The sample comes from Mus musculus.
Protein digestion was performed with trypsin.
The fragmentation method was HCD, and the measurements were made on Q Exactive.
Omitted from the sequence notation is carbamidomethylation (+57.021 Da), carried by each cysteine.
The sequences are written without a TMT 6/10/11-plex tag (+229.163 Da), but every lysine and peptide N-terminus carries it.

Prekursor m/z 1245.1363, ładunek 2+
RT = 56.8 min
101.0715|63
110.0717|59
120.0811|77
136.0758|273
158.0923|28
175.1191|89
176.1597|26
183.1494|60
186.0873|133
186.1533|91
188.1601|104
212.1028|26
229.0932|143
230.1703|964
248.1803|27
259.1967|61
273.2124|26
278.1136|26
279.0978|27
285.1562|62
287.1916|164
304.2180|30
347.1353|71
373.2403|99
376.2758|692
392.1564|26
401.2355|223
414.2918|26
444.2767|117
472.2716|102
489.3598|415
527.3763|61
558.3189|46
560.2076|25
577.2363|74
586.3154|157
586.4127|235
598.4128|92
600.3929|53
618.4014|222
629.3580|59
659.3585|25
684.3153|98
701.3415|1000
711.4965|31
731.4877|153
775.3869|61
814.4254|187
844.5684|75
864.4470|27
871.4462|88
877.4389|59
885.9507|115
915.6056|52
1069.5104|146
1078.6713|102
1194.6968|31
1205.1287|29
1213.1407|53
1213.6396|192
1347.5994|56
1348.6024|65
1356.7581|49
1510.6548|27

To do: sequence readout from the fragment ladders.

Precursor: m/z 1245.1363; charge: 2+; neutral mass: 2488.258 Da.

The y ladder begins at 19.018 (water plus a proton) and is read from the C-terminus:
y1 376.2758: +357.2580 = K(+229.16)
y2 489.3598: +113.0840 = L/I
y3 618.4014: +129.0416 = E
y4 731.4877: +113.0863 = L/I
y5 844.5684: +113.0807 = L/I
y6 915.6056: +71.0372 = A
y7 1078.6713: +163.0657 = Y
y9 1356.7581: +278.0868 = a gap consistent with D + Y, or M + M(+15.99)
Difference between MH+ and the last y ion: 1132.51 = a gap (residues unknown)

b ladder (N-terminus first), start = proton (1.007):
b1 287.1916: +286.1843 = G with the terminal +229.16
b2 401.2355: +114.0439 = N
b3 472.2716: +71.0361 = A
b4 586.3154: +114.0438 = N
b5 701.3415: +115.0261 = D
b6 814.4254: +113.0839 = L/I
b7 871.4462: +57.0208 = G

The complement of y 1356.7581 lies 262.07 from b 871.4462: a gap consistent with D + M(+15.99), or M + M

These steps get as far as GNANDLG(262.07 Da)(278.0868 Da)YALLELK, leaving the gaps open. Any L could be I.

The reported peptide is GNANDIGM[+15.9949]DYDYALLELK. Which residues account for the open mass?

M[+15.9949]D accounts for the 262.07 gap (calc. 262.062).
YD accounts for the 278.0868 gap (calc. 278.090).
Total: 2488.256 Da calculated, 2488.258 Da from the precursor.

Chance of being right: 0.99
Fragment ions: 376.2758: y1; 489.3598: y2; 618.4014: y3; 731.4877: y4; 844.5684: y5; 915.6056: y6; 1078.6713: y7; 1356.7581: y9; 287.1916: b1; 401.2355: b2; 472.2716: b3; 586.3154: b4; 701.3415: b5; 814.4254: b6; 871.4462: b7; 600.3929: y3-H2O; 684.3153: b5-NH3; 1069.5104: b9-CH4SO; 1347.5994: b11-CH4SO; 1510.6548: b12-CH4SO; 259.1967: a1; 373.2403: a2; 444.2767: a3; 558.3189: a4; 1213.1407: p-CH4SO++; 158.0923: NA-CO internal; 186.0873: NA internal; 279.0978: DY internal; 136.0758: immonium Y; 230.1703: cleaved tag; 1348.6024: b11-CH4SO iso1